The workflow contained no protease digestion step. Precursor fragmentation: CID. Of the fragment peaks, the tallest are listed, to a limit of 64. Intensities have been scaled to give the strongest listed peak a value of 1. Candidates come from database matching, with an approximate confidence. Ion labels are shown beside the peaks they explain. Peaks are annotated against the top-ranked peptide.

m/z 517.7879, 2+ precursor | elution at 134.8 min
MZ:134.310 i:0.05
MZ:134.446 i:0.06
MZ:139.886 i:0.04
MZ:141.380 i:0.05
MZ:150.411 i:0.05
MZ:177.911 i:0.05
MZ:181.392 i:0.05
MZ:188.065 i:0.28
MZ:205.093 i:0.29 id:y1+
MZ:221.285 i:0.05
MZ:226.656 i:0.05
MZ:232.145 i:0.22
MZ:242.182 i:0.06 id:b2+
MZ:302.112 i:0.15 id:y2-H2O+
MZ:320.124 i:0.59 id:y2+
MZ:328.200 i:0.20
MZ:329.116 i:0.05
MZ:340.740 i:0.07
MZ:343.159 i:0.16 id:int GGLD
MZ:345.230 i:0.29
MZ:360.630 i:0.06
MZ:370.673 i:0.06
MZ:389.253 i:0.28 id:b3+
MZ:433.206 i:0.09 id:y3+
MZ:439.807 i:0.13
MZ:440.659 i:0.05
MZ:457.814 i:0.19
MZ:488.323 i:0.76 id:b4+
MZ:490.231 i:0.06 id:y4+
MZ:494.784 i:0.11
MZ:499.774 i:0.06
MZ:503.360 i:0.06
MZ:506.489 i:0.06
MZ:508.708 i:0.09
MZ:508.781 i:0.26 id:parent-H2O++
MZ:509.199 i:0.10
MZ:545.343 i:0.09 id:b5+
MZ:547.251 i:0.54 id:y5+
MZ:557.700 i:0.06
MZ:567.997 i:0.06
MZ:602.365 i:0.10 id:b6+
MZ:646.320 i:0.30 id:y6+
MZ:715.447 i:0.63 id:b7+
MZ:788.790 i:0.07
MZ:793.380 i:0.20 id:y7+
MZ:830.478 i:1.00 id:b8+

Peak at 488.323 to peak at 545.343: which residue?
The gap is 57.020, which matches glycine (G), residue mass 57.021.

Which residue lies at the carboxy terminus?
Tryptophan, W.

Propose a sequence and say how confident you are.
KLFVGGLDW [99%]

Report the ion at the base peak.
The ion b8+ accounts for m/z 830.478: the first 8 residues (KLFVGGLD), charge 1+.

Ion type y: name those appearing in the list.
y1, y2, y3, y4, y5, y6 and y7.

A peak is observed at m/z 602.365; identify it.
For m/z 602.365, the assignment is b6+: the first 6 residues (KLFVGG), charge 1+.

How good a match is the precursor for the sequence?
Error in ppm: +1.5 (calculated m/z 517.7871).